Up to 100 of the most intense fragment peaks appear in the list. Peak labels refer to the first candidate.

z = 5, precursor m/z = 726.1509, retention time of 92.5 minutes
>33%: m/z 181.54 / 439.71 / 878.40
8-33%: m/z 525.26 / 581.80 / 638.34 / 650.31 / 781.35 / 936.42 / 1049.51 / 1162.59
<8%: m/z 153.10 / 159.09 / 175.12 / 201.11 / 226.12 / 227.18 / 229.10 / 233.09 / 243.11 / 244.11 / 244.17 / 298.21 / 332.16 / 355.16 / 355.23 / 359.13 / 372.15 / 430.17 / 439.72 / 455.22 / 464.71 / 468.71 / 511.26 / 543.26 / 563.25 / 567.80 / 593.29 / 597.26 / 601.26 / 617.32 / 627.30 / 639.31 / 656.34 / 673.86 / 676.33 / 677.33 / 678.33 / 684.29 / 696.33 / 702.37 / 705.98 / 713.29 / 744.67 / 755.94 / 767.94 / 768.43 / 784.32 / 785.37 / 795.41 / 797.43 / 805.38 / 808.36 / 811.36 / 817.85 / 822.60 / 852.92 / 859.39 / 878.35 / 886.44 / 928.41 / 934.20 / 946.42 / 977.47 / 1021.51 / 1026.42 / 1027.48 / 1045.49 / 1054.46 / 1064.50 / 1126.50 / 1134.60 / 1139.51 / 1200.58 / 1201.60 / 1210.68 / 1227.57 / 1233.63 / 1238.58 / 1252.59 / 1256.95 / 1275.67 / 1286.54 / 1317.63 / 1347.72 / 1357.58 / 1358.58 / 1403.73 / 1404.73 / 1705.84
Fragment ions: 175.12 (y1) | 593.29 (y5) | 650.31 (y6) | 781.35 (y7) | 878.40 (y8) | 439.71 (y8++) | 977.47 (y9) | 1064.50 (y10) | 1227.57 (y11) | 677.33 (b5) | 808.36 (b6) | 936.42 (b8) | 468.71 (b8++) | 1049.51 (b9) | 525.26 (b9++) | 1162.59 (b10) | 581.80 (b10++) | 1275.67 (b11) | 638.34 (b11++) | 673.86 (b12++) | 1403.73 (b13) | 702.37 (b13++) | 795.41 (b14++) | 852.92 (b15++) | 1200.58 (b22++) | 1021.51 (a9) | 1134.60 (a10) | 201.11 (int. PM-CO) | 226.12 (int. PQ) | 227.18 (int. II) | 229.10 (int. PM) | 243.11 (int. GGQ) | 244.11 (int. GW) | 298.21 (int. IIA) | 355.16 (int. PQE) | 355.23 (int. AGII) | 359.13 (int. GWD) | 372.15 (int. QEGG) | 430.17 (int. AGWD) | 597.26 (int. PQEGGQ) | 159.09 (imm(W)) | 1404.73 (b13 iso1)
Best match: YREDLMAGIIIAGWDPQEGGQVYSVPMGGMMVR (prob. 99%)
Molecular formula: C159H248N42O47S4; Share of listed intensity explained: 64%; Backbone bonds with an ion: 18 of 32; Neutral mass: 3625.718 Da; Residues the ladder does not order: Y1-L5, A7-G8, P16-V22, G29-V32

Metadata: This sample is of Homo sapiens origin. Proteasomes in HCT116 cells with a biotin-tagged RPN11 subunit were crosslinked in situ with SDA and UV light. Crosslinked proteasomes were pulled down and analysed by crosslinking mass spectrometry to map interactions. Crosslinked peptides were enriched by size-exclusion and strong cation exchange fractionation. Recorded for this sample: strain: HCT116; material: cells; genotype: RPN11 biotin-TEV tagged knock-in; treatment: in situ SDA UV crosslinking. The protease used was trypsin. MS instrument: Orbitrap Eclipse.